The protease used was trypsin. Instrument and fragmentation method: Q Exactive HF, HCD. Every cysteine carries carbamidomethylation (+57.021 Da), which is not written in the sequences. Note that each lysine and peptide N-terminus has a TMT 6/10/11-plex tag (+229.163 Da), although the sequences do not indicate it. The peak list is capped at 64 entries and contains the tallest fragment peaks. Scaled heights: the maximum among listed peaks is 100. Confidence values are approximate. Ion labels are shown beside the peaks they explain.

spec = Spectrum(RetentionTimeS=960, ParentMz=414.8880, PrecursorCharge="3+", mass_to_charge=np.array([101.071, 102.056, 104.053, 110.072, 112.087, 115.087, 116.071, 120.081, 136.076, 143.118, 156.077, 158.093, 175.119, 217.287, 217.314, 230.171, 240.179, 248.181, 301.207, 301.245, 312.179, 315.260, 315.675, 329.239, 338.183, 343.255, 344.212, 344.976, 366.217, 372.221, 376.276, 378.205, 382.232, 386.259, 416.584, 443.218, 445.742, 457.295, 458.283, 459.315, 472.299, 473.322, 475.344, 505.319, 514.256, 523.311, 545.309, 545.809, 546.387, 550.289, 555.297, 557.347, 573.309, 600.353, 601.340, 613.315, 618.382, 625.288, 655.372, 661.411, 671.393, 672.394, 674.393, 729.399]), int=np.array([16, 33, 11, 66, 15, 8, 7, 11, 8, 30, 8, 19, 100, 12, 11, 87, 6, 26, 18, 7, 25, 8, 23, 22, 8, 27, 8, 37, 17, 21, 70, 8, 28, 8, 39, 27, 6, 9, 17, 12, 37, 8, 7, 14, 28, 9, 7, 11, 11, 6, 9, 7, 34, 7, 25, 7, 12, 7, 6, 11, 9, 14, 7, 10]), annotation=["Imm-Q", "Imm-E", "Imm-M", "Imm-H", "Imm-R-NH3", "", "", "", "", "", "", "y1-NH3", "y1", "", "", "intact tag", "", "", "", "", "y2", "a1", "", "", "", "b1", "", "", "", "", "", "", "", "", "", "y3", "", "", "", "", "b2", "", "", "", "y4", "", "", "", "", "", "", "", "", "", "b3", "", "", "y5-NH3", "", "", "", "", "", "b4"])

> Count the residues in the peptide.
8 residues long.

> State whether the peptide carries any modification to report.
No, there is none to report.

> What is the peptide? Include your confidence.
IEEQAMHR (near certain)

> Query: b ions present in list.
b1, b2, b3 and b4.

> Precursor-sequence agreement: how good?
The error is +2.6 ppm relative to the theoretical m/z of 414.8869.

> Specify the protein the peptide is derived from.
Testis expressed gene 16 (Tex16, A0A8I5ZYP3), residues 84 to 91.

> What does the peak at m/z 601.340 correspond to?
m/z 601.340 is labelled b3, which refers to the first 3 residues (IEE), charge 1+.